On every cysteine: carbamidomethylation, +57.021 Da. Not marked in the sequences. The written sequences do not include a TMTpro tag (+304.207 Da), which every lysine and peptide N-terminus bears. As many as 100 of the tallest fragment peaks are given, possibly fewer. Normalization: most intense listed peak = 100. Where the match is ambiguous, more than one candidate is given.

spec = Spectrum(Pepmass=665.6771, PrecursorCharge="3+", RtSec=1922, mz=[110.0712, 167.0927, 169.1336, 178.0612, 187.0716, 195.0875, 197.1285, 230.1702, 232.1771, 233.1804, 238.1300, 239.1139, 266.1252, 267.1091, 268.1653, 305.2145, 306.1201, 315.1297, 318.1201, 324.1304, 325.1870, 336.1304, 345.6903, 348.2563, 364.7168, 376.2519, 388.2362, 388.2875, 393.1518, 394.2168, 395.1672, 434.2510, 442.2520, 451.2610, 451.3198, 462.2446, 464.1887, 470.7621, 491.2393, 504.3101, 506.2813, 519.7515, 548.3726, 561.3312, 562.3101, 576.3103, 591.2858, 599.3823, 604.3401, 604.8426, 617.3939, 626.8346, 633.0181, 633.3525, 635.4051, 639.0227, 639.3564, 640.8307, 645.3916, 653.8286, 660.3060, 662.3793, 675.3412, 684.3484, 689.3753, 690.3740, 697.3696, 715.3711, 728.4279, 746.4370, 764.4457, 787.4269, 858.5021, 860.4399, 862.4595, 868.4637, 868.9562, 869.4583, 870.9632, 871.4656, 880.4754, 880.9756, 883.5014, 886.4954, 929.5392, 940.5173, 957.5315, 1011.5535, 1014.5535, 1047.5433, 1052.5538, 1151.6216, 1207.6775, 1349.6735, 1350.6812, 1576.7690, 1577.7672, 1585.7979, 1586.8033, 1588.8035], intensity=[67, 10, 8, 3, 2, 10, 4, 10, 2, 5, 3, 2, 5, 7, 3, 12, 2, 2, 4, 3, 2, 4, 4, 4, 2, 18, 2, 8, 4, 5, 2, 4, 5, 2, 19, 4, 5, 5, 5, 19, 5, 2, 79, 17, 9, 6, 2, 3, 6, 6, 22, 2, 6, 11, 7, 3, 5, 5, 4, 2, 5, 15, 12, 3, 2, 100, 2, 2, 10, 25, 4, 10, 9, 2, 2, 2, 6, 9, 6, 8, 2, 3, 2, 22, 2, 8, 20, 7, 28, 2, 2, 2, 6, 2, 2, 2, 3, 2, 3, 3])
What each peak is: 451.32 (y1) | 548.37 (y2) | 715.37 (y3) | 491.24 (y5²⁺) | 519.75 (y6²⁺) | 376.25 (b1) | 504.31 (b2) | 561.33 (b3) | 690.37 (b4) | 787.43 (b5) | 886.50 (b6) | 957.53 (b7) | 1014.55 (b8) | 1151.62 (b9) | 576.31 (b9²⁺) | 640.83 (b10²⁺) | 617.39 (y3-H3PO4) | 746.44 (y4-H3PO4) | 883.50 (y5-H3PO4) | 442.25 (y5-H3PO4²⁺) | 470.76 (y6-H3PO4²⁺) | 1011.55 (y7-H3PO4) | 506.28 (y7-H3PO4²⁺) | 1207.68 (y9-H3PO4) | 604.34 (y9-H3PO4²⁺) | 1349.67 (b11-H3PO4) | 675.34 (b11-H3PO4²⁺) | 348.26 (a1) | 662.38 (a4) | 858.50 (a6) | 929.54 (a7) | 633.02 (p-H3PO4³⁺) | 167.09 (GH-CO internal) | 169.13 (PV-CO internal) | 187.07 (GE internal) | 195.09 (GH internal) | 197.13 (PV internal) | 239.11 (HE-CO internal) | 266.13 (AGH internal) | 267.11 (HE internal) | 268.17 (PVA internal) | 306.12 (GHE-H2O internal) | 315.13 (QGE internal) | 324.13 (GHE internal) | 325.19 (PVAG internal) | 395.17 (AGHE internal) | 462.24 (PVAGH internal) | 591.29 (PVAGHE internal) | 110.07 (imm(H)) | 305.21 (whole tag) | 604.84 (y9-H3PO4²⁺ isotope) | 633.35 (p-H3PO4³⁺ isotope) | 1350.68 (b11-H3PO4 isotope)
Potential peptides:
1. AQGEPVAGHES(ph)PK (confident, 99%)
Molecular formula: C71[13C]14H138N19[15N]4O29P
Precursor mass error: -1.2 ppm
Protein: Protein transport protein Sec31A (SEC31A, O94979)
Location: 789-801
Taxon: Homo sapiens
Stretches of unproven order: none

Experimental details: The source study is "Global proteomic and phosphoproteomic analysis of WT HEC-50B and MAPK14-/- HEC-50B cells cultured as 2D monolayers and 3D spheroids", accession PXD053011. Sample: Homo sapiens. Recorded for this sample: strain: HEC-50B; material: cells; time: 12 days culture; extract: phosphopeptides (Fe-NTA enrichment); mixed conditions: wild type and MAPK14 knockout, 2D monolayer and 3D spheroid; fraction: 2. Protein digestion was performed with trypsin. Acquisition details: instrument Orbitrap Exploris 480, fragmentation HCD.